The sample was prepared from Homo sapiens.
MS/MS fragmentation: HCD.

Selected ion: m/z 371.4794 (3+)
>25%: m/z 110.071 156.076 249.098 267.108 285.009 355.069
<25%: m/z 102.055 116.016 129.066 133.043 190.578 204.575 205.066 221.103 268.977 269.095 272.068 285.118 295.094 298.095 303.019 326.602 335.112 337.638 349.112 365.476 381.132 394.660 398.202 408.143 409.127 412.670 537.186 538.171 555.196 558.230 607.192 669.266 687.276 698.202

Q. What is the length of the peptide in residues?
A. Residues: 8.

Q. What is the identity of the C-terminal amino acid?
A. The residue is histidine (H).

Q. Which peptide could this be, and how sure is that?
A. QC(+57.02)HEC(+57.02)IEH 99%

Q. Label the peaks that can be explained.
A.
y1 156.08
y2 285.12
y3 398.20
y4 558.23
y5 687.28
y6²⁺ 412.67
b4 555.20
y2-H2O 267.11
y5-H2O 669.27
b2-NH3 272.07
b3-H2O 408.14
b3-NH3 409.13
b3-H2O²⁺ 204.58
b3-NH3²⁺ 205.07
b4-H2O 537.19
b4-NH3 538.17
b4-H2O²⁺ 269.10
b5-NH3 698.20
b5-H2O²⁺ 349.11
precursor-H2O³⁺ 365.48
C(+57.02)H internal 298.10
imm. E 102.06
imm. H 110.07
imm. C(cam) 133.04

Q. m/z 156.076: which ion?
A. m/z 156.076 is assigned as y1, that is, the last residue (H), charge 1+.

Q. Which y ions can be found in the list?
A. y1, y2, y3, y4, y5 and y6.